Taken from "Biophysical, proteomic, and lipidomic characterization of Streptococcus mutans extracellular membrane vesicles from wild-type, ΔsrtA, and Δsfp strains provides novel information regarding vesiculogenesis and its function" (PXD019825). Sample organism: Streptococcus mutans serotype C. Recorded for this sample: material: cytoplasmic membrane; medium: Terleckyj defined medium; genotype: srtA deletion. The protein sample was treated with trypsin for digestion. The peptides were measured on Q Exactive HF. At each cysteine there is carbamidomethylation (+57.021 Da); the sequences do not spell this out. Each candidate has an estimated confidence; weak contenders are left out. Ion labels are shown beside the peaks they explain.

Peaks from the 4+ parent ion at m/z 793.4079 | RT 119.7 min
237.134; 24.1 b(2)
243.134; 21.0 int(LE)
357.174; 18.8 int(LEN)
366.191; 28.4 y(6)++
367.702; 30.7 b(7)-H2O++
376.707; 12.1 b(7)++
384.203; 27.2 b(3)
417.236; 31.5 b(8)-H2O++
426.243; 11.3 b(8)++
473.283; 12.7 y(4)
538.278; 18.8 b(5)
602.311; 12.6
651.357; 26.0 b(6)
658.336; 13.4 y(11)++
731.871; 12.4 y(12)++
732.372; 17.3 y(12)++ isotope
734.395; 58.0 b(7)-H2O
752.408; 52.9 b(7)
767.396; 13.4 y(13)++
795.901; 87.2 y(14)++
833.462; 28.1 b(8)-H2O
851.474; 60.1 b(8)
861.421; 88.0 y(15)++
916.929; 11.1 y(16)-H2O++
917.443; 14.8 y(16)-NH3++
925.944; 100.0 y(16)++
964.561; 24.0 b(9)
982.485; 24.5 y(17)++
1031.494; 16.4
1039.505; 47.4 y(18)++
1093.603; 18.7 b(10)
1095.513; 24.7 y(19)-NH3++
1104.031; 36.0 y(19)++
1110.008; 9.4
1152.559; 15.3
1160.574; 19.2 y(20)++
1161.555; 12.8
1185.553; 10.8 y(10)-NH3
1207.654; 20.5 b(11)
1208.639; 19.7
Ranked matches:
1. HVFPGLTVLENLEMGAFLSNNREENLAR 0.99
Modifications: none
Formula: C139H220N40O43S
Precursor mass error: +1.5 ppm
Intensity explained: 92%
Backbone bonds with an ion: 17 of 27
Protein match: ABC transporter ATP-binding protein (IGS65_000440, A0AAX1K2H8)
Residues: 88-115
Protein's organism: Streptococcus mutans
Order not shown by the fragments: H1-V2, P4-G5, L18-R22, N25-R28